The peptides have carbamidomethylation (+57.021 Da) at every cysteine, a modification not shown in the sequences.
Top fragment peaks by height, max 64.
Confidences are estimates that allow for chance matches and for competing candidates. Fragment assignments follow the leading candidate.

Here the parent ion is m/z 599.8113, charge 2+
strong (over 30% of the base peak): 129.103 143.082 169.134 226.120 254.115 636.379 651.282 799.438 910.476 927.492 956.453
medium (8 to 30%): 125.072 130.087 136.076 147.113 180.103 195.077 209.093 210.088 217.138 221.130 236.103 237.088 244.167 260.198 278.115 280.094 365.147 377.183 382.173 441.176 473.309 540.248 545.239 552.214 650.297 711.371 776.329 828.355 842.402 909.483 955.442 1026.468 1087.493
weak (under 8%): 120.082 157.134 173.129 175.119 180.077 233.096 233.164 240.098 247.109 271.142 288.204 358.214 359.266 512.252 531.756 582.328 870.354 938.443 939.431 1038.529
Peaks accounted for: 254.115 (b2-H2O); 799.438 (y6); 129.103 (y1-H2O); 910.476 (y7-NH3); 927.492 (y7); 636.379 (y5); 147.113 (y1); 260.198 (y2); 136.076 (immonium Y); 130.087 (y1-NH3); 377.183 (int YNV); 473.309 (y4); 382.173 (b3-H2O); 441.176 (int YYN); 540.248 (int YYNV); 545.239 (b4-H2O); 359.266 (y3); 1038.529 (y8-NH3); 939.431 (b7)
Best hit: [Acetyl]-TQQYYNVLK [confident, 99%]
Mass error: +4.2 ppm; Explained intensity: 45%; Cleavages seen: 7 of 8; Taxon: Homo sapiens; Residues the ladder does not order: T1-Q2

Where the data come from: Source species: Homo sapiens. The protease used was trypsin. Fragment ions were generated by HCD.